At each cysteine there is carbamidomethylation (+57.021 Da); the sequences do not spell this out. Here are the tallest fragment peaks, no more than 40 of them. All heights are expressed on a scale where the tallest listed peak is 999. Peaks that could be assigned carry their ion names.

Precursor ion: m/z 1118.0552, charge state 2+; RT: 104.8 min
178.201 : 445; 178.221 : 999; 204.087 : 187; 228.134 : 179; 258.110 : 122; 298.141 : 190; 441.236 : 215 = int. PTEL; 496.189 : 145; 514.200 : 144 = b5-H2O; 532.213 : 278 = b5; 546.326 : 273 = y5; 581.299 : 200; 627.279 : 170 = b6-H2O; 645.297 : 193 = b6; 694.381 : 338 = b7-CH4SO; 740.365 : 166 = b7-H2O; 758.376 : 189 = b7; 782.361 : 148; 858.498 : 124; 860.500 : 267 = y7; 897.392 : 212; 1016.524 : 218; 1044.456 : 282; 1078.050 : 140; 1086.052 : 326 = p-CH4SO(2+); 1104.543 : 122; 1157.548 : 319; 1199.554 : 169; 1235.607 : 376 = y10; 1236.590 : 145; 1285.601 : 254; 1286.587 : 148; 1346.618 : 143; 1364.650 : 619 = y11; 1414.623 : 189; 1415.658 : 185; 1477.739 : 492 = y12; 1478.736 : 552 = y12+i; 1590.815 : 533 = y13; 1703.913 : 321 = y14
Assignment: M(ox)GPTELLIEMEDWKGDKVK (very likely)
PTMs: oxidation on M1
Formula: C98H159N23O32S2
Monoisotopic mass: 2234.0963 Da
Bond coverage: 7 of 18
Stretches of unproven order: M1-E5, M10-D12, W13-K14, G15-K19

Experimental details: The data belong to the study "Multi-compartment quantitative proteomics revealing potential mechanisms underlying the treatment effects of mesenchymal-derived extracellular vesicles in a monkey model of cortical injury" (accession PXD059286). Origin (species): Macaca mulatta. Sample conditions: material: depleted plasma; health: cortical injury of primary motor cortex; time: 14 days after injury (before second infusion). The peptides result from digestion with trypsin. The mass spectrometer used was Orbitrap Fusion Lumos, with HCD as the fragmentation method.